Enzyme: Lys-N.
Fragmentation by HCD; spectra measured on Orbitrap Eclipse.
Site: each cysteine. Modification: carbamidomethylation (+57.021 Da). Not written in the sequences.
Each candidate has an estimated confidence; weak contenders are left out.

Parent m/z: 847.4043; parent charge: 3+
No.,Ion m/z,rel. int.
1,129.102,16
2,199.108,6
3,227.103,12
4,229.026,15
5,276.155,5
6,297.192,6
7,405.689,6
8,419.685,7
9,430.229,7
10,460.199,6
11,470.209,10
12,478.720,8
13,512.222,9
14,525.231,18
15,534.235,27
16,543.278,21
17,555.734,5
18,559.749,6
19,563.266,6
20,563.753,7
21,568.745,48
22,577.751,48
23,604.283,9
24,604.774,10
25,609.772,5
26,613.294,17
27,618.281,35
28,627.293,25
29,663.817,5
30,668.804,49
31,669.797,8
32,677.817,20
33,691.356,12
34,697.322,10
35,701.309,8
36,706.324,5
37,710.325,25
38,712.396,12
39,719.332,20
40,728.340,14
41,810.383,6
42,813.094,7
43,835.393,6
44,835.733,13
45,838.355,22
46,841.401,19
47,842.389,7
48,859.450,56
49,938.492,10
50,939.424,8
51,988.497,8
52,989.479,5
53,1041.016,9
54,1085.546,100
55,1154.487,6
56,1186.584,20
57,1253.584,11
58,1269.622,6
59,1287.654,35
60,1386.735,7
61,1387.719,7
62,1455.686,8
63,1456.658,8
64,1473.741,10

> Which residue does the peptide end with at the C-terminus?
E (glutamate).

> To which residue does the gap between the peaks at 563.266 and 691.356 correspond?
Between the peaks lies a gap of 128.090, matching lysine (K), for which the residue mass is 128.095.

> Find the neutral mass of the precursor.
Mass (neutral) 2539.191 Da, computed as (m/z − 1.00728) × 3.

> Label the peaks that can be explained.
276.155  y(2)
563.266  y(5)
691.356  y(6)
859.450  y(8)
430.229  y(8)^2
988.497  y(9)
1085.546  y(10)
543.278  y(10)^2
1186.584  y(11)
1287.654  y(12)
1386.735  y(13)
1473.741  y(14)
1041.016  y(20)^2
460.199  b(4)
701.309  b(7)
838.355  b(8)
419.685  b(8)^2
939.424  b(9)
470.209  b(9)^2
534.235  b(10)^2
1154.487  b(11)
577.751  b(11)^2
1253.584  b(12)
627.293  b(12)^2
677.817  b(13)^2
1455.686  b(14)
728.340  b(14)^2
989.479  b(19)^2
1269.622  y(12)-18
525.231  b(10)-18^2
568.745  b(11)-18^2
618.281  b(12)-18^2
668.804  b(13)-18^2
719.332  b(14)-18^2
841.401  p-18^3
199.108  int TP
227.103  int PE
297.192  int PAK

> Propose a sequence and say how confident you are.
KGCNPSGHTQSVTTPEPAKEGTKE (confident)

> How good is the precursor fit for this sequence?
The calculated m/z equals 847.4064; accordingly, the error equals -2.4 ppm.

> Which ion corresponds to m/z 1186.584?
That peak, m/z 1186.584, is y(11): the last 11 residues (TPEPAKEGTKE), charge 1+.